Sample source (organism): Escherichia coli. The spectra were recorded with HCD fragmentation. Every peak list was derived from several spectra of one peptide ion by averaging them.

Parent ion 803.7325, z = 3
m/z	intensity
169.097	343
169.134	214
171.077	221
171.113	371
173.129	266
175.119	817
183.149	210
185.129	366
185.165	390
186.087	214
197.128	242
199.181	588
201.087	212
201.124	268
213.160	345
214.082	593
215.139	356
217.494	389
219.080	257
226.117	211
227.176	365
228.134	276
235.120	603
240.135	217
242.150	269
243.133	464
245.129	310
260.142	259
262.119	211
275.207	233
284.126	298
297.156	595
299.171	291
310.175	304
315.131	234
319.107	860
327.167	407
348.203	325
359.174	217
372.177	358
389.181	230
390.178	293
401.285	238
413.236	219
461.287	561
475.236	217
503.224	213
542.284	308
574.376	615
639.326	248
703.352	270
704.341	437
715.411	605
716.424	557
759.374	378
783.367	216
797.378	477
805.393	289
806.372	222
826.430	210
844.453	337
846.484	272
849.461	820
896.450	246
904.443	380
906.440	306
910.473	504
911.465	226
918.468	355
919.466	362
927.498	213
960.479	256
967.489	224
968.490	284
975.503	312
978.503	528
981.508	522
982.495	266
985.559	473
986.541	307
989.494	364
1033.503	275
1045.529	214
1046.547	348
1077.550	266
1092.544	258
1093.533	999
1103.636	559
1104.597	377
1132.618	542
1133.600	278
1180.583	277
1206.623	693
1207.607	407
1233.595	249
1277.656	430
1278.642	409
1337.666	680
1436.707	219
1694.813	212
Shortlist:
1. SGC[Propionamide]LAVIEEVMLDEPQYWKK 0.99
Modified residues: propionamide on C3; Elemental formula: C108H169N25O33S2; Monoisotopic mass: 2408.1756 Da; Source protein: D-tagatose-1,6-bisphosphate aldolase subunit GatZ (gatZ, P0C8J8); Position in protein: 309-328; Taxon: Escherichia coli; Order not shown by the fragments: S1-C3, P15-Y17
Peak assignments: y2 (275.207), b3 (319.107), int. C[Propionamide]LA (359.174), int. IEE (372.177), int. PQY (389.181), int. AVIE (413.236), y3 (461.287), a5 (475.236), b5 (503.224), int. PQYWK (703.352), y12^2 (783.367), b8-H2O (826.430), b8 (844.453), y6 (849.461), y14^2 (904.443), y7-H2O (960.479), y7 (978.503), y16^2 (989.494), y8 (1093.533), y9 (1206.623), y9+i (1207.607), y10 (1337.666), y11 (1436.707), y13 (1694.813)